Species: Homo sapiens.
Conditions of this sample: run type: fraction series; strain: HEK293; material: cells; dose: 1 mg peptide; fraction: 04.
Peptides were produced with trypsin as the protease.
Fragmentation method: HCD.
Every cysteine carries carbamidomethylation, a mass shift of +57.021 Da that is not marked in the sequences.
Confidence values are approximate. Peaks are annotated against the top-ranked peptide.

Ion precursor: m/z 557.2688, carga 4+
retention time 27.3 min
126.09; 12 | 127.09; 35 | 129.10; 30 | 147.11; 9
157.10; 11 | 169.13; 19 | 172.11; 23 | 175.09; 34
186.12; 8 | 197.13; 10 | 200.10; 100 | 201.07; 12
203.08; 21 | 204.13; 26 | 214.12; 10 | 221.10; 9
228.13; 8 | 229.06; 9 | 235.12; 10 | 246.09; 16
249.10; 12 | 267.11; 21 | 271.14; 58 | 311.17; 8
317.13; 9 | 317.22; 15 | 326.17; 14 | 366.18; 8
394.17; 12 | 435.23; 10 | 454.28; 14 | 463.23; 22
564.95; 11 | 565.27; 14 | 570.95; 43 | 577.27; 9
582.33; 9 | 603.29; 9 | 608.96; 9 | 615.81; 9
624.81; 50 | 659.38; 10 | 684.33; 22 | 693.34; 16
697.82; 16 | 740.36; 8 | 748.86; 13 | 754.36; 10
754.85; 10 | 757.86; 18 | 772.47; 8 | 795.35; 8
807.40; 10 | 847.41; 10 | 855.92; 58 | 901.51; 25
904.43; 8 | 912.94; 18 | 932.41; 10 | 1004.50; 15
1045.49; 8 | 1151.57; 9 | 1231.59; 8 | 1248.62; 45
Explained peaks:
y1	147.11
y2	204.13
y3	317.22
y4	454.28
y5	582.33
y10	1004.50
y11	1151.57
y12	1248.62
y12^2	624.81
y13^2	693.34
y14^2	757.86
y15^2	807.40
y16^2	855.92
y16^3	570.95
y17^2	912.94
y17^3	608.96
b2	200.10
b3	271.14
y1-18	129.10
y2-18	186.12
y12-17	1231.59
y14-18^2	748.86
y16-17^2	847.41
y17-17^2	904.43
a2	172.11
internal-PV-28	169.13
internal-AM-28	175.09
internal-PV	197.13
internal-AM	203.08
internal-HP	235.12
internal-MN	246.09
internal-EH-18	249.10
internal-EH	267.11
internal-NPV	311.17
internal-AMN	317.13
internal-PVE	326.17
internal-VEH	366.18
internal-PVEH	463.23
Proposed sequence: (+43.01)-GVAMNPVEHPFGGGNHQHIGK
Confidence: firm
Modifications: carbamylation on the N-terminus
Chemical formula: C96H144N32O28S
Theoretical neutral mass: 2225.0549 Da
Error: -3.9 ppm
Matched intensity: 72%
Source protein: Large ribosomal subunit protein uL2 (RPL8, P62917)
Location: 201-221
Protein's organism: Homo sapiens
Precursor neutral mass: 2225.046 Da